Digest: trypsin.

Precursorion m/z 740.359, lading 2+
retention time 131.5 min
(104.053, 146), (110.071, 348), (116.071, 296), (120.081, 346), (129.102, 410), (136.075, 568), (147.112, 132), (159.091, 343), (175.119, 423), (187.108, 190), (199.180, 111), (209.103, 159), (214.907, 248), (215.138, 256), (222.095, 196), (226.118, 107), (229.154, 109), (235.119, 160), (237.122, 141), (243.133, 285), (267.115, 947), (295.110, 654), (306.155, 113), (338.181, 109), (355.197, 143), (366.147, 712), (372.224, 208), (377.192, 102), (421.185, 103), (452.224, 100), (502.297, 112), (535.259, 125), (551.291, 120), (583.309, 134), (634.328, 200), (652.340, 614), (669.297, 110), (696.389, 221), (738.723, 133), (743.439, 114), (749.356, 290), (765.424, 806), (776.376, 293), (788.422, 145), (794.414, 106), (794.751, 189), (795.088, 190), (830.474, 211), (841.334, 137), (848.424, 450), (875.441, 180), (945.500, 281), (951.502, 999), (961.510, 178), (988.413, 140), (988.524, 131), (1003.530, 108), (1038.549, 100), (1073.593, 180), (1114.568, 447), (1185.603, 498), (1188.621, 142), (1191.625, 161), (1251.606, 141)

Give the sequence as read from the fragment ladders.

The uncharged mass of the precursor at m/z 740.359 (2+) is 1478.703 Da.

y ladder, starting at 19.018 for water plus a proton, read from the C-terminus:
y1 175.119: +156.101 = R
y2 338.181: +163.062 = Y
y3 452.224: +114.043 = N
y4 551.291: +99.067 = V
y5 652.340: +101.049 = T
y6 765.424: +113.084 = L/I
y7 951.502: +186.078 = W
y8 1114.568: +163.066 = Y
y9 1185.603: +71.035 = A
From the final y ion to the full peptide (MH+): 294.11 = perhaps F + M(+15.99), or M + Y (order unknown)

b series, N-terminal residue first, counted from a proton (1.007):
b2 295.110: +294.103 = perhaps F + M(+15.99), or M + Y (order unknown)
b3 366.147: +71.037 = A

That gives <gap 294.103>AYWLTVNYR; these steps do not settle the rest. Mass does not tell L from I, so L stands for either.

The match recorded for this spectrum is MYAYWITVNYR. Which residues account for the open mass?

294.103 = MY (calculated 294.104)
The whole peptide comes to 1478.702 Da, against 1478.703 measured.

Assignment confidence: 0.99
Fragment annotation: {"imm. M": 104.053, "imm. Y": 136.075, "imm. W": 159.091, "y(1)": 175.119, "int IT": 215.138, "a(2)": 267.115, "b(2)": 295.110, "y(2)": 338.181, "b(3)": 366.147, "int AYW": 421.185, "y(3)": 452.224, "y(4)": 551.291, "y(5)-H2O": 634.328, "y(5)": 652.340, "y(6)": 765.424, "y(7)": 951.502, "y(8)": 1114.568, "y(9)": 1185.603}